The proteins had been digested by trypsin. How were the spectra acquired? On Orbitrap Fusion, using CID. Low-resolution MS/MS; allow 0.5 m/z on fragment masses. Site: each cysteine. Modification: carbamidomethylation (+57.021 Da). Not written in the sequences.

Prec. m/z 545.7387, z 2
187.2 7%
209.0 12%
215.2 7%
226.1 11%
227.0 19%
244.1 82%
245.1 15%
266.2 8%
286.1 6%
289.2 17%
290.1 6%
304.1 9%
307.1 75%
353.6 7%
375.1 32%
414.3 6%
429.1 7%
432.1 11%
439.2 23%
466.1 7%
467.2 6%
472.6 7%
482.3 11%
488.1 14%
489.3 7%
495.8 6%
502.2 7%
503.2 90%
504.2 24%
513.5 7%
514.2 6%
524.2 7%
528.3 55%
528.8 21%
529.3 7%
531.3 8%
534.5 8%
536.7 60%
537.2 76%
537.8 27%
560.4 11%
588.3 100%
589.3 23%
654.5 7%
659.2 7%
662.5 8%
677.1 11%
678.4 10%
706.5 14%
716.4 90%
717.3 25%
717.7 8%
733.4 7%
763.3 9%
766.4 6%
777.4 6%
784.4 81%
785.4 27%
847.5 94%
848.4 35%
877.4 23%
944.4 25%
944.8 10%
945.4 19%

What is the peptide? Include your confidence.
DQMGRPVCQ (near certain, 99%)

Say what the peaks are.
ion	m/z
b2-H2O	226.1
b2-NH3	227.0
b2	244.1
y2-H2O	289.2
y2	307.1
b3	375.1
b4-H2O	414.3
b4	432.1
y4	503.2
y4 13C	504.2
precursor-H2O 2+	536.7
b5	588.3
b5 13C	589.3
y5	659.2
y6	716.4
y6 13C	717.3
b7-H2O	766.4
b7	784.4
b7 13C	785.4
y7	847.5
y7 13C	848.4
b8	944.4